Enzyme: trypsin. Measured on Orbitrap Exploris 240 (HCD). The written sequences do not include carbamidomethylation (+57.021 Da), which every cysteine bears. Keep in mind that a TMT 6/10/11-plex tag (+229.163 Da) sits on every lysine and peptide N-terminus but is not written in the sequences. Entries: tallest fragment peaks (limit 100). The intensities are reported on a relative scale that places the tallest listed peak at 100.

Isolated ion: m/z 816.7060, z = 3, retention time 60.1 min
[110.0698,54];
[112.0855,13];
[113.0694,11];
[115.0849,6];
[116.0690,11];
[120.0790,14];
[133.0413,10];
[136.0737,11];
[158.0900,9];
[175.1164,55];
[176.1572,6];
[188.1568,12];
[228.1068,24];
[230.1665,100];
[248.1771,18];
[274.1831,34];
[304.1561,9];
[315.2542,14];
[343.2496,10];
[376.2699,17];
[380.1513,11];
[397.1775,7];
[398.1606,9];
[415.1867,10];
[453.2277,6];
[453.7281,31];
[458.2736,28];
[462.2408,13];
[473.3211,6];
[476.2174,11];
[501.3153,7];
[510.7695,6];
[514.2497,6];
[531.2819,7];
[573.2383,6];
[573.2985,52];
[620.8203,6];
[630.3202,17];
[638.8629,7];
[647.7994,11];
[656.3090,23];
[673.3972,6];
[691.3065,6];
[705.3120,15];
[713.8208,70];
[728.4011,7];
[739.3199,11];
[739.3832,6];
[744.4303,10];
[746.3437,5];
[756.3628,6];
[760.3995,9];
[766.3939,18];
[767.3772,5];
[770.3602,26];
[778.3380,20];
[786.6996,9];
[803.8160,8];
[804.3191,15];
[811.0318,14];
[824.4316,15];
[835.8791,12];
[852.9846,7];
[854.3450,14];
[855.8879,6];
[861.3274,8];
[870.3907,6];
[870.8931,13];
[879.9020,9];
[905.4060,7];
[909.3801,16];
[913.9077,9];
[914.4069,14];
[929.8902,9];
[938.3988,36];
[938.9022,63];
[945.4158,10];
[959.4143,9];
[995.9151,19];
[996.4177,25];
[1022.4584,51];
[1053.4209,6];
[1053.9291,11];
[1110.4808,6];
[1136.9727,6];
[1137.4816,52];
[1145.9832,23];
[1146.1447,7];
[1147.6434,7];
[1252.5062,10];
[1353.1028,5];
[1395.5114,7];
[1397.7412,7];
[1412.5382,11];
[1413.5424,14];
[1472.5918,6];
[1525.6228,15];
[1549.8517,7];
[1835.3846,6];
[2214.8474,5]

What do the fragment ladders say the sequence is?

The uncharged mass of the precursor at m/z 816.7060 (3+) is 2447.096 Da.

y series, C-terminal end first, starting from the mass of water plus a proton (19.018):
y1 175.1164: +156.0986 = R
y2 304.1561: +129.0397 = E
y4 531.2819: +227.1258 = a gap that fits A + R, or L/I + N, or Q + V (order open)
y5 691.3065: +160.0246 = C(+57.02)
y6 778.3380: +87.0315 = S
y7 909.3801: +131.0421 = M
y8 1022.4584: +113.0783 = L/I
y9 1137.4816: +115.0232 = D
y10 1252.5062: +115.0246 = possibly D
y11 1412.5382: +160.0320 = C(+57.02)
y12 1525.6228: +113.0846 = L/I
From the end of the y ladder to the whole peptide (MH+): 922.48 = residues left unassigned

Reading the b ions from the N-terminus, with a proton (1.007) as the start:
b1 343.2496: +342.2423 = L/I with the terminal +229.16
b2 458.2736: +115.0240 = D
b3 573.2985: +115.0249 = D
b4 630.3202: +57.0217 = G
b5 767.3772: +137.0570 = H

Between the cleavages of b 767.3772 and y 1525.6228, by the precursor mass: 156.11 = R

So far the sequence reads LDDGHRLC(115.0246 Da)DLMSC(227.1258 Da)ER, with masses in place of the unread parts. I and L are not distinguished.

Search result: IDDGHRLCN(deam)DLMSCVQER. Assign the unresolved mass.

N(deam) accounts for the 115.0246 gap (calc. 115.027).
VQ accounts for the 227.1258 gap (calc. 227.127).
Its calculated mass is 2447.119 Da, and the precursor gives 2447.096.

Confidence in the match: 0.99
Fragment ions: 110.0698 H immonium | 112.0855 R-NH3 immonium | 133.0413 C(cam) immonium | 158.0900 y1-NH3+ | 175.1164 y1+ | 230.1665 tag ion | 304.1561 y2+ | 315.2542 a1+ | 343.2496 b1+ | 415.1867 y3-NH3+ | 453.7281 b6-NH3++ | 458.2736 b2+ | 462.2408 b6++ | 514.2497 y4-NH3+ | 531.2819 y4+ | 573.2985 b3+ | 630.3202 b4+ | 647.7994 b9-NH3++ | 656.3090 b9++ | 691.3065 y5+ | 705.3120 b10-NH3++ | 713.8208 b10++ | 739.3832 a5+ | 767.3772 b5+ | 770.3602 b11++ | 778.3380 y6+ | 811.0318 precursor-NH3+++ | 835.8791 b12++ | 870.3907 b13-H2O++ | 870.8931 b13-NH3++ | 909.3801 y7+ | 929.8902 y15-NH3++ | 938.3988 y15++ | 938.9022 y15++ 13C | 959.4143 b14++ | 995.9151 y16++ | 996.4177 y16++ 13C | 1022.4584 y8+ | 1053.4209 y17++ | 1053.9291 y17++ 13C | 1137.4816 y9+ | 1252.5062 y10+ | 1395.5114 y11-NH3+ | 1412.5382 y11+ | 1413.5424 y11+ 13C | 1525.6228 y12+